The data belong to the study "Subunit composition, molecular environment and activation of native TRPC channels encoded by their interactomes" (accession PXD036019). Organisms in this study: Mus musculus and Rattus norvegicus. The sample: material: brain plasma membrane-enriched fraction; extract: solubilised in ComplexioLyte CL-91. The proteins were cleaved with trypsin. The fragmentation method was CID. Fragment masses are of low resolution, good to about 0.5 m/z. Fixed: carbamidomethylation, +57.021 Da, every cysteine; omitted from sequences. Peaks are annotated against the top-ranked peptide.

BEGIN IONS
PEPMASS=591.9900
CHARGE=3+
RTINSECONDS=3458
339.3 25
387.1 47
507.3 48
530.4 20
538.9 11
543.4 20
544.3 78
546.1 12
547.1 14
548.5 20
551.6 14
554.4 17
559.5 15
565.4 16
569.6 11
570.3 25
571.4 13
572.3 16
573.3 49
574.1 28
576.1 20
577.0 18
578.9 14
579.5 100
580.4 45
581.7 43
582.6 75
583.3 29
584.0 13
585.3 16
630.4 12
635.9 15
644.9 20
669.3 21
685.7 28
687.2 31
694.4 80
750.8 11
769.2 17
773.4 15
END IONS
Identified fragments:
y3	387.1
y5	543.4
b9 2+	544.3
y6	630.4
b12 2+	644.9
y7-H2O	669.3
y7	687.2
b13 2+	694.4
b6	773.4
Best hit: RLIYQVSNLGSGVPDR
Posterior probability: 90%
Other contenders: none in contention
Modified residues: none; Formula: C77H128N24O24; Monoisotopic mass: 1772.9533 Da; Explained intensity: 29%; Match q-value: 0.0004; Measured neutral mass: 1772.948 Da; Order not fixed by the main ion series: R1-V6, S7-L9, P14-R16